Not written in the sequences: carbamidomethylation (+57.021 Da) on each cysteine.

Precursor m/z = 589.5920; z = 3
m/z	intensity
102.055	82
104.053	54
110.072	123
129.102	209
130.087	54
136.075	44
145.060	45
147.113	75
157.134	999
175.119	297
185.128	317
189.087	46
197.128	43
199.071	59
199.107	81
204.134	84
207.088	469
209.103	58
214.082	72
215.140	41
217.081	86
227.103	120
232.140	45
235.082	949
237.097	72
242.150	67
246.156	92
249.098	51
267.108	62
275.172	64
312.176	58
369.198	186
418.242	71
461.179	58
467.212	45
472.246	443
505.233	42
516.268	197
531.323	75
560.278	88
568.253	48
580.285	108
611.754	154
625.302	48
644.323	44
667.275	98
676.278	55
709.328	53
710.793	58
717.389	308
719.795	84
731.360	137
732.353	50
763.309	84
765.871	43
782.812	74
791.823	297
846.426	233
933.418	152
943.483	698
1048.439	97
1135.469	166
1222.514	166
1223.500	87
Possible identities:
1. ALGSSESSDSDSQFGHR (confident)
Elemental formula: C70H107N23O31; Calculated mass: 1765.7503 Da; Share of listed intensity explained: 45%; Bonds covered: 14 of 16
Ions assigned: 175.12 y1 | 312.18 y2 | 369.20 y3 | 516.27 y4 | 644.32 y5 | 731.36 y6 | 933.42 y8 | 467.21 y8(2+) | 1048.44 y9 | 1135.47 y10 | 1222.51 y11 | 611.75 y11(2+) | 676.28 y12(2+) | 719.80 y13(2+) | 763.31 y14(2+) | 791.82 y15(2+) | 185.13 b2 | 242.15 b3 | 667.28 y12-H2O(2+) | 710.79 y13-H2O(2+) | 782.81 y15-H2O(2+) | 157.13 a2 | 145.06 int. GS | 189.09 int. SE-CO | 199.07 int. SE-H2O | 217.08 int. SE | 102.06 immonium E | 110.07 immonium H

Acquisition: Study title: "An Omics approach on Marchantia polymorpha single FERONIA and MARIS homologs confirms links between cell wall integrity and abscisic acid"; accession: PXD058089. Sampled organism(s): Marchantia polymorpha. Sample conditions: run type: fraction series; material: thallus with rhizoids; pooled conditions: Tak-1, Tak-2, Mpfer-1, Mpmri-1; extract: strong cation exchange fractionation; fraction: SCX fraction 8. Protease for the digest: trypsin. Recorded with HCD fragmentation (instrument: Q Exactive Plus).